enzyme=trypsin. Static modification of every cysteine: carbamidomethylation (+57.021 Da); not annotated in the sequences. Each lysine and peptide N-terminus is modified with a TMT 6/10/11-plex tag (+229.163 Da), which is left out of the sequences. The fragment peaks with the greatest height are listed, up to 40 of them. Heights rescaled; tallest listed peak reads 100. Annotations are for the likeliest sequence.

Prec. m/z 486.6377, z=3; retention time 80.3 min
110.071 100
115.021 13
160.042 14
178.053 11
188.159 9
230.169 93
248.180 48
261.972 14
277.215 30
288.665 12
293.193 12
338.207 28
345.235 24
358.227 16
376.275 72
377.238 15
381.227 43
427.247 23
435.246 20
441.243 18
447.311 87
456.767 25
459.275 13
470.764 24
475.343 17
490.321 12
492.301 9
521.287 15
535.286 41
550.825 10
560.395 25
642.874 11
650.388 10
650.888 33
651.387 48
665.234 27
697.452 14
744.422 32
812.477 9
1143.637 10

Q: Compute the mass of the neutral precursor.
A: The calculation (m/z − 1.00728) × 3 returns 1456.891 Da.

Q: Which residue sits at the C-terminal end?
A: Lysine, written K.

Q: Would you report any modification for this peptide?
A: No, nothing to report.

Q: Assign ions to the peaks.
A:
110.071  Imm-H
230.169  tag ion
376.275  y1
377.238  b1
381.227  b4 2+
441.243  b5-NH3 2+
447.311  y2
490.321  b2
560.395  y3
697.452  y4
744.422  b4-NH3
812.477  y5

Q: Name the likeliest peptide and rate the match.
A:
#1 FIRDHIAK: 99%

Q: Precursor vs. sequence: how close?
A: The calculated m/z is 486.6379, so the error is -0.5 ppm.